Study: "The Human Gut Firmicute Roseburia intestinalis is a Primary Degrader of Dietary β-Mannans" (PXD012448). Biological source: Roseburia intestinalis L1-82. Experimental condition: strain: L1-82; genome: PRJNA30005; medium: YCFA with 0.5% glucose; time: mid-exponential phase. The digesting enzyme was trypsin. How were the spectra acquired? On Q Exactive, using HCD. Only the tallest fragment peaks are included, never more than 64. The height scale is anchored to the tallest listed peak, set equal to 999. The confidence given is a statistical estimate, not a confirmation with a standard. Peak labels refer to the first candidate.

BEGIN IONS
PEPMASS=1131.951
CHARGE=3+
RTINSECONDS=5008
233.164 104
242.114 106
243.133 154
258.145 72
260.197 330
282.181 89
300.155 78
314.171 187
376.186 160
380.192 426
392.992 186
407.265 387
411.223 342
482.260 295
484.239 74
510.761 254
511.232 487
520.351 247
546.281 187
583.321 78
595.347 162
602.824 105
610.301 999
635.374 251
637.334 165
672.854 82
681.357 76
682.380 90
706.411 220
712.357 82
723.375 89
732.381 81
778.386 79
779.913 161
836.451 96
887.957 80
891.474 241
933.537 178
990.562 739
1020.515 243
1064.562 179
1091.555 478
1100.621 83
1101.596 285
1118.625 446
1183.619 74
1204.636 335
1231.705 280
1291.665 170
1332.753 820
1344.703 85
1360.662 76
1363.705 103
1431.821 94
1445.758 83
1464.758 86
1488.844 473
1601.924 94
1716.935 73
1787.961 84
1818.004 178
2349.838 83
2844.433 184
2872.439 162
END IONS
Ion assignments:
mz,ion
260.20,y2 +LK
407.27,y3 +F
520.35,y4 +L
635.37,y5 +D
706.41,y6 +A
933.54,y8 +NL
990.56,y9 +G
1118.63,y10 +Q
1231.71,y11 +L
1332.75,y12 +T
1431.82,y13 +V
1488.84,y14 +G
1601.92,y15 +L
1716.94,y16 +D
1818.00,y17 +T
243.13,b2 +LE
380.19,b3 +H
511.23,b4 +M
610.30,b5 +V
778.39,b7 +PA
891.47,b8 +L
1020.52,b9 +E
510.76,b9^2+
1091.56,b10 +A
546.28,b10^2+
1204.64,b11 +L
602.82,b11^2+
1291.67,b12 +S
732.38,b14^2+ +AT
1344.70,b26^2+
1100.62,y10-H2O
1101.60,y10-NH3
637.33,b12-H2O^2+
672.85,b13-H2O^2+
1445.76,b14-H2O
723.38,b14-H2O^2+
779.91,b15-H2O^2+
887.96,b17-H2O^2+
258.15,internal-GVT
282.18,internal-PAL
300.16,internal-LAD
314.17,internal-ALE
376.19,internal-DLF
411.22,internal-PALE
482.26,internal-PALEA
595.35,internal-PALEAL
Candidates:
  LEHMVPALEALSATLTDLGVTLQGNLADLFLK | confident, 99%
Elemental formula: C153H253N37O47S
Calculated monoisotopic mass: 3392.8265 Da
Intensity explained: 86%
Backbone bonds with an ion: 26 of 31
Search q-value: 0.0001
Precursor neutral mass: 3392.831 Da
Residues whose order the peaks leave open: L1-E2, P6-A7, A13-T14, N25-L26, L31-K32